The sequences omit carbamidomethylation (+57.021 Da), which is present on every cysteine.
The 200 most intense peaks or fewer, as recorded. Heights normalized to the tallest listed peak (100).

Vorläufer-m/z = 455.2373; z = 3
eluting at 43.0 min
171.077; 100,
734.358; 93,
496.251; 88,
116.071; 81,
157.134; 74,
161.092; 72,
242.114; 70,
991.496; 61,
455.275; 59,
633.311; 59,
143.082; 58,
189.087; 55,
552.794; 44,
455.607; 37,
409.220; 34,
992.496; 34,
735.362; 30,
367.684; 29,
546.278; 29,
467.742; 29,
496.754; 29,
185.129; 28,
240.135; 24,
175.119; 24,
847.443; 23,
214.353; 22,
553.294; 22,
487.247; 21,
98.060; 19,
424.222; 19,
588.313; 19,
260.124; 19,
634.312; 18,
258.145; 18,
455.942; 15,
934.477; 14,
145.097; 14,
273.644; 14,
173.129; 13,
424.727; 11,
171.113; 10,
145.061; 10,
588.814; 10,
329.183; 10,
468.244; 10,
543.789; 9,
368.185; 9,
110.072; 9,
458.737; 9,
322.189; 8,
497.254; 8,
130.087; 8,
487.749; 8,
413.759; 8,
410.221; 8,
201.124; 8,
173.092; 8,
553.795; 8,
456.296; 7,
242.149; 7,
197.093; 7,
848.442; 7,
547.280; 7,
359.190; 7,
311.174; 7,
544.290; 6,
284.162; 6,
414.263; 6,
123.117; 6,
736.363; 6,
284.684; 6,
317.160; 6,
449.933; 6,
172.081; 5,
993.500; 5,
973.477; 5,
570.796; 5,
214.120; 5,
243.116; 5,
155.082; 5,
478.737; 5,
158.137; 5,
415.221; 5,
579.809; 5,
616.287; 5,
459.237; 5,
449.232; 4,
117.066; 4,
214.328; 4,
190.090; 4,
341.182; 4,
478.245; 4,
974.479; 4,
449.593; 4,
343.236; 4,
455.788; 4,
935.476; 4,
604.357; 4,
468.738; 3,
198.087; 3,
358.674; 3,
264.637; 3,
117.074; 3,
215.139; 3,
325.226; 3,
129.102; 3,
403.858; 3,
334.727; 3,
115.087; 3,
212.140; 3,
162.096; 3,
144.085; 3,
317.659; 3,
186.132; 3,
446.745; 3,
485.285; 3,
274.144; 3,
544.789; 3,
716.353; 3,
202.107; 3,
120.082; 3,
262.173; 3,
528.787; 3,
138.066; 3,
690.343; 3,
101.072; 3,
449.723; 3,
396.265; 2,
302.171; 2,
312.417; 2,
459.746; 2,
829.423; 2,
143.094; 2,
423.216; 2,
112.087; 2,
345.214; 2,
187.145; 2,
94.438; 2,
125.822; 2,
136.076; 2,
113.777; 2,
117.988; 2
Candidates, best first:
1) STALGSLTSHSFR (confidence 0.99)
Mods: none
Calculated mass: 1362.6892 Da
Precursor mass error: +0.7 ppm
Cleavages seen: 11 of 12
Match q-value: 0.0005
Organism: Saccharomyces cerevisiae
Order not fixed by the main ion series: S1-T2
Labelled peaks: immonium H 110.072, immonium R-17 112.087, internal-GS-28 117.066, immonium F 120.082, internal-GS 145.061, internal-TA-28 145.097, internal-TA-18 155.082, internal-AL-28 157.134, internal-AL-28 M+1 158.137, a2 161.092, a2 M+1 162.096, b2-18 171.077, internal-LG 171.113, b2-18 M+1 172.081, internal-TA 173.092, internal-SL-28 173.129, y1 175.119, internal-AL 185.129, internal-AL M+1 186.132, internal-LT-28 187.145, b2 189.087, b2 M+1 190.090, internal-SL 201.124, internal-LT 215.139, internal-LGS-18 240.135, b3-18 242.114, internal-ALG 242.149, b3-18 M+1 243.116, internal-LGS 258.145, b3 260.124, y4-18^2+ 264.637, y4^2+ 273.644, y4^2+ M+1 274.144, internal-SLT-18 284.162, internal-SLT 302.171, y5^2+ 317.160, y5^2+ M+1 317.659, y2 322.189, internal-ALGS 329.183, y6-18^2+ 358.674, internal-GSLT 359.190, y6^2+ 367.684, y6^2+ M+1 368.185, y3 409.220, y3 M+1 410.221, y7-18^2+ 415.221, y7^2+ 424.222, y7^2+ M+1 424.727, precursor-18^3+ 449.232, y8-18^2+ 458.737, y8-18^2+ M+1 459.237, y8^2+ 467.742, y8^2+ M+1 468.244, b10^2+ 478.245, y9-18^2+ 487.247, y9-18^2+ M+1 487.749, y9^2+ 496.251, y9^2+ M+1 496.754, y9^2+ M+2 497.254, y10-18^2+ 543.789, y10-18^2+ M+1 544.290, y10-18^2+ M+2 544.789, y4 546.278, y4 M+1 547.280, y10^2+ 552.794, y10^2+ M+1 553.294, y10^2+ M+2 553.795, y11^2+ 588.313, y11^2+ M+1 588.814, y5-17 616.287, y5 633.311, y5 M+1 634.312, y6-18 716.353, y6 734.358, y6 M+1 735.362, y6 M+2 736.363, y7 847.443, y7 M+1 848.442, y8 934.477, y8 M+1 935.476, y9-18 973.477, y9-18 M+1 974.479, y9 991.496, y9 M+1 992.496, y9 M+2 993.500

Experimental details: This one is from Saccharomyces cerevisiae. Sample conditions: strain: VBD2070; material: meiotic cells; genotype: ndt80 deletion, Exo1-TAP, inducible CDC5; treatment: CDC5 induction; time: 8 h 15 min in meiosis (1 h 15 min after CDC5 induction); medium: sporulation medium; extract: Exo1-TAP pull-down, excised gel band. The protease here was trypsin. Recorded with HCD fragmentation (instrument: Q Exactive HF-X).